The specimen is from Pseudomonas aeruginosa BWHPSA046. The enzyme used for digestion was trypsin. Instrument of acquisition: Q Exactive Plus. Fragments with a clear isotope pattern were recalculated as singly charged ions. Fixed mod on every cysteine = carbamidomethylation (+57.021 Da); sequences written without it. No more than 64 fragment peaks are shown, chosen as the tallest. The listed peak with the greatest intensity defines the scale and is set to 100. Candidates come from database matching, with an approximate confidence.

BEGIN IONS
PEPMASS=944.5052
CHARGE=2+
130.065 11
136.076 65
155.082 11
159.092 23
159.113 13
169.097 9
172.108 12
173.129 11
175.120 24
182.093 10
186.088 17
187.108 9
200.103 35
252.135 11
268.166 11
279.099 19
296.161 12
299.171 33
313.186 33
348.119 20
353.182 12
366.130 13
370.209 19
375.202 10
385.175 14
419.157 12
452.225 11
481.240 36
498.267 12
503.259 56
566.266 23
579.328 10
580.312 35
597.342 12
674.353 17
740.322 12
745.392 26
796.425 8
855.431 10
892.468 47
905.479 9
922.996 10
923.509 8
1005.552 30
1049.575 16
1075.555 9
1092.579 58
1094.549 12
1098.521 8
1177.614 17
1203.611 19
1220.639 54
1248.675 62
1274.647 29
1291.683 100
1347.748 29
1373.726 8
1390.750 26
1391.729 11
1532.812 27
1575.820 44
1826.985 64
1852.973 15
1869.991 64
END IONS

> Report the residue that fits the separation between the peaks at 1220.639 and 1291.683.
Observed 71.044, residue mass 71.037, matched to alanine (A).

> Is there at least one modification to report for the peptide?
Yep: carbamylation on K13.

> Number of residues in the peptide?
Number of residues: 18.

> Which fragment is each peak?
a2	172.108
y1	175.120
b2-H2O	182.093
int. GQ	186.088
b2	200.103
b3-NH3	296.161
int. IGQ	299.171
b3	313.186
b4-NH3	353.182
b4	370.209
y3	375.202
b5-NH3	481.240
b5	498.267
y5	503.259
b6-H2O	579.328
b6-NH3	580.312
b6	597.342
y6	674.353
y7	745.392
b8	796.425
y8	892.468
y9	1005.552
y10-NH3	1075.555
y10	1092.579
y11-NH3	1203.611
y11	1220.639
y12-NH3	1274.647
y12	1291.683
y13-NH3	1373.726
y13	1390.750
y15	1575.820

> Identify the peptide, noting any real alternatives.
QAIGQVAQSLFAK[+43.0058]GAAER - good, 90%

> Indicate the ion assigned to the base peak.
The peak at m/z 1291.683 is y12: the last 12 residues (AQSLFAKGAAER), charge 1+.

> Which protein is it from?
Arginine deiminase (arcA, P13981), residues 247 to 264.

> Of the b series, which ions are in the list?
b2, b3, b4, b5, b6 and b8.